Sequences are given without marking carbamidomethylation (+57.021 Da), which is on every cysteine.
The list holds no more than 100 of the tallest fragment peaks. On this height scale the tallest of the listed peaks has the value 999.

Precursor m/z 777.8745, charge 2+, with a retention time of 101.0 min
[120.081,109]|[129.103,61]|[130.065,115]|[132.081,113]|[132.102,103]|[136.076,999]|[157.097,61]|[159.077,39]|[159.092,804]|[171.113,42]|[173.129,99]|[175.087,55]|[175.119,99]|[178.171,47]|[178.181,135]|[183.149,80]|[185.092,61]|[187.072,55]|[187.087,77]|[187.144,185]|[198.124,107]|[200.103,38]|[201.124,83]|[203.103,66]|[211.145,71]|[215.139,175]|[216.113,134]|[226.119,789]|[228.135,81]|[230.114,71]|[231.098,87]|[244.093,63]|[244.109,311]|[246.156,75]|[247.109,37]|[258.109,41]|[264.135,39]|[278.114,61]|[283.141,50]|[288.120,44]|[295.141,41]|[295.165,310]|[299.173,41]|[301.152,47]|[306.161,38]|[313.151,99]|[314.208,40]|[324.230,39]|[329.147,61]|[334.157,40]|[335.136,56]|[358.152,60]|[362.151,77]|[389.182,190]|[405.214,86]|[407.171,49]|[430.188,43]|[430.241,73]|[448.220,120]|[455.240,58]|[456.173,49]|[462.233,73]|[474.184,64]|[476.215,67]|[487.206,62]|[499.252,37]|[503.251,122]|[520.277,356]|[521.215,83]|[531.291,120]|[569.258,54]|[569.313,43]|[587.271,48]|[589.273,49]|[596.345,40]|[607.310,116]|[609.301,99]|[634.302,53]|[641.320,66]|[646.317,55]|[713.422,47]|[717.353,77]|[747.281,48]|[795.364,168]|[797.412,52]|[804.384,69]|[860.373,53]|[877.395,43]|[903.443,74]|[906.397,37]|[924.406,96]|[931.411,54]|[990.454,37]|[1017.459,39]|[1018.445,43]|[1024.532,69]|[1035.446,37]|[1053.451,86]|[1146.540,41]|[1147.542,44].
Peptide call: GWWGYNLASPQYL, firm
PTMs: none; Elemental formula: C76H99N17O19; Calculated mass: 1553.7303 Da; Share of listed intensity explained: 44%; Bond coverage: 8 of 12; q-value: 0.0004; Observed mass: 1553.734 Da; Termini: one end was not made by the enzyme
Explained peaks:
- 132.102: y1
- 295.165: y2
- 520.277: y4
- 607.310: y5
- 244.109: b2
- 430.188: b3
- 487.206: b4
- 877.395: b7
- 405.214: y3-H2O
- 503.251: y4-NH3
- 860.373: b7-NH3
- 931.411: b8-NH3
- 1017.459: b9-H2O
- 1018.445: b9-NH3
- 216.113: a2
- 295.141: internal SPQ-H2O
- 299.173: internal NLA
- 313.151: internal SPQ
- 335.136: internal GYN
- 389.182: internal PQY
- 407.171: internal WGY
- 448.220: internal GYNL
- 462.233: internal YNLA
- 476.215: internal SPQY
- 521.215: internal WGYN
- 136.076: imm(Y)
- 159.092: imm(W)

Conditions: Cleaved with trypsin. Fragmentation by HCD; spectra measured on Orbitrap Fusion Lumos.